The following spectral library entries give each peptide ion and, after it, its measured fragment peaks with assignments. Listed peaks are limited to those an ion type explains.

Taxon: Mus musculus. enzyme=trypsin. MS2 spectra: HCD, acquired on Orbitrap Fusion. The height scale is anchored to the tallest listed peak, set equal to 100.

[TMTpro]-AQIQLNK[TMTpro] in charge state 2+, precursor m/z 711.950
101.072 10 Q immonium
305.216 82 intact tag
376.254 68 b1
451.324 100 y1
504.313 88 b2
565.367 59 y2
589.400 30 a3
617.400 53 b3
678.453 44 y3
703.443 47 prec-NH3++
745.458 77 b4
789.482 23 y4-NH3
806.513 54 y4
858.544 46 b5
919.600 25 y5
972.581 34 b6
1030.632 18 y6-NH3
1047.661 20 y6
Conf.: firm, 99%

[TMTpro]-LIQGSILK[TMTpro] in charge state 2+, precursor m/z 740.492
305.216 30 intact tag
390.305 34 a1
418.300 100 b1
451.322 62 y1
503.389 10 a2
531.384 51 b2
564.406 52 y2
659.443 35 b3
677.491 19 y3
764.521 16 y4
803.497 36 b5
821.543 48 y5
888.588 12 a6
898.569 13 b6-H2O
916.578 28 b6
931.586 10 y6-H2O
932.573 14 y6-NH3
949.600 42 y6
1029.664 39 b7
1062.682 37 y7
Conf.: firm, 99%

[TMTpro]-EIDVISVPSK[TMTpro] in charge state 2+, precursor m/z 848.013
305.215 14 intact tag
434.259 24 b1
451.322 29 y1
538.354 9 y2
547.342 5 b2
635.408 100 y3
662.371 51 b3
734.474 10 y4
761.439 38 b4
821.508 19 y5
839.011 6 prec-H2O++
874.524 30 b5
934.594 6 y6
943.544 30 b6-H2O
961.556 29 b6
1032.629 8 a7
1033.667 7 y7
1042.614 37 b7-H2O
1060.624 16 b7
Conf.: firm, 99%

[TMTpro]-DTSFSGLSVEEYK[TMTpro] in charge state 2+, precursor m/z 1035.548
136.076 21 Y immonium
292.130 33 internal FSG
305.216 74 intact tag
420.243 59 b1
451.323 100 y1
608.325 34 b3
614.385 64 y2
743.428 26 y3
755.395 40 b4
872.469 38 y4
899.450 35 b6
1012.530 64 b7
1026.548 33 prec-H2O++
1058.574 61 y6
1099.561 49 b8
1327.676 49 b10
Conf.: firm, 99%

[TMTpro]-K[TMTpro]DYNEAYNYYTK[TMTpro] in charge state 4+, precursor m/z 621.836
102.056 6 E immonium
136.077 100 Y immonium
250.120 6 internal YN-CO
278.116 5 internal YN
305.218 10 intact tag
369.264 7 b1++
426.779 19 b2++
451.324 50 y1
508.310 9 b3++
552.372 46 y2
565.333 24 b4++
629.855 58 b5++
656.366 5 b6-H2O++
665.374 67 b6++
715.437 20 y3
746.905 37 b7++
803.926 33 b8++
Conf.: firm, 99%